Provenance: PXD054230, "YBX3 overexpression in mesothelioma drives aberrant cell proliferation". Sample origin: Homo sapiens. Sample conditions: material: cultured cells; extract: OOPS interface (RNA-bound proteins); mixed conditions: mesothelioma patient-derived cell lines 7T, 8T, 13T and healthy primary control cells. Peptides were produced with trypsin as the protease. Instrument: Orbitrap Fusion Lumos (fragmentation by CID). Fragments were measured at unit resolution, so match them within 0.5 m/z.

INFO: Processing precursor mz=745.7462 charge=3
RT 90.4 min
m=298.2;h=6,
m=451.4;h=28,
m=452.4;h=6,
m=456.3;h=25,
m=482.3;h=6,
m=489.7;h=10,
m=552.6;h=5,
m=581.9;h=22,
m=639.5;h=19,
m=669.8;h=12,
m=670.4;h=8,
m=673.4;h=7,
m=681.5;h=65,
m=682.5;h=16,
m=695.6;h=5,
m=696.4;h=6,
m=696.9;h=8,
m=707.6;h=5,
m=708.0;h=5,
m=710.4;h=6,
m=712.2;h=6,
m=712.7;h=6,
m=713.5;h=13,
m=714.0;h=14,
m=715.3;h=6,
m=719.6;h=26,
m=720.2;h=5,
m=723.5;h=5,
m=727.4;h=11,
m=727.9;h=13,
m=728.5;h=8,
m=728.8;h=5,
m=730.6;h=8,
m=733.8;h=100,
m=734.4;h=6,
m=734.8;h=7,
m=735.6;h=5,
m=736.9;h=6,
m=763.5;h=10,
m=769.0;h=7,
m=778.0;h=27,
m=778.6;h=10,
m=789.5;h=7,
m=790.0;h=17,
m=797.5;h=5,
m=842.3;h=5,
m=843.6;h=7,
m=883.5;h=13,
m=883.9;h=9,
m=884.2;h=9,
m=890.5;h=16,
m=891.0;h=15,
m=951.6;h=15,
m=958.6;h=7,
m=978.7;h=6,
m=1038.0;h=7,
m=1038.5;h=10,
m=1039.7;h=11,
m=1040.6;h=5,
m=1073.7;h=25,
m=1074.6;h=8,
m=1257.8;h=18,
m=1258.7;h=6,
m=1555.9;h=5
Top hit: (+304.21)-LAALGLDDPSPAEPGAPALR
ID confidence: 90%
Runners-up: none
PTMs: a TMTpro tag on the N-terminus
Chemical formula: C93[13C]7H164N24[15N]2O31
Calculated monoisotopic mass: 2234.2231 Da
Precursor mass error: -2.8 ppm
Explained intensity: 40%
Bond coverage: 9 of 19
Protein match: RNA-binding E3 ubiquitin-protein ligase MEX3C (MEX3C, Q5U5Q3)
Organism: Homo sapiens
Residues whose order the peaks leave open: L1-L4, P9-S10, P11-A12, P14-A16, P17-R20
Ions assigned: 681.5 [y7] | 778.0 [b13(2+)] | 456.3 [y4] | 1073.7 [b8] | 581.9 [y12(2+)] | 639.5 [y13(2+)] | 1257.8 [b10] | 682.5 [y7 M+1] | 890.5 [b16(2+)] | 713.5 [b12(2+)] | 489.7 [y10(2+)] | 696.9 [y14(2+)] | 1074.6 [b8 M+1] | 730.6 [b5] | 843.6 [b6] | 769.0 [b13-H2O(2+)] | 958.6 [b7] | 673.4 [b4] | 978.7 [y10] | 1258.7 [b10 M+1]